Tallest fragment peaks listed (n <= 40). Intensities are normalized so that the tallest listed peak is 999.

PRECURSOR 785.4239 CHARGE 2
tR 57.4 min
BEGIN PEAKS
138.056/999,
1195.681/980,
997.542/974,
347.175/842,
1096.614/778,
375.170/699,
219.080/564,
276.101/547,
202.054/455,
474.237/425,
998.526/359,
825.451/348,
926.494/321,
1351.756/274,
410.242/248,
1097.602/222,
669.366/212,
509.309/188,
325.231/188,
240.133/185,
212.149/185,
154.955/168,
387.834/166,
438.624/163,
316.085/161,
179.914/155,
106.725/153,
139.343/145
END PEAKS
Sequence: AM(+15.99)GVVVATGVNTEIGK(+8.01), 99%
PTMs: oxidation on M2 and a heavy SILAC label on K16; Chemical formula: C60[13C]6H116N16[15N]2O23S; Mass error: +0.6 ppm; Explained intensity: 70%; Bond coverage: 10 of 15; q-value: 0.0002; Protein: Sarcoplasmic/endoplasmic reticulum calcium ATPase 2 (ATP2A2, P16615); Residues: 219-234; Taxon: Homo sapiens; Residues whose order the peaks leave open: A1-M2, G9-V10, N11-E13, G15-K16
Fragment assignments: 212.149: y2 | 219.080: b2 | 276.101: b3 | 325.231: y3 | 347.175: a4 | 375.170: b4 | 410.242: b5-CH4SO | 474.237: b5 | 509.309: b6-CH4SO | 669.366: y6 | 825.451: y8 | 926.494: y9 | 997.542: y10 | 1096.614: y11 | 1195.681: y12 | 1351.756: y14

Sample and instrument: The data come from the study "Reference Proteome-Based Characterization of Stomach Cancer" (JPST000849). Taxon: Homo sapiens. Conditions of this sample: strain: SNU-1; material: cells; health: stomach cancer; fraction: fraction 7. Digestion of the proteins employed trypsin. The instrument was Q Exactive, and the fragmentation method was HCD.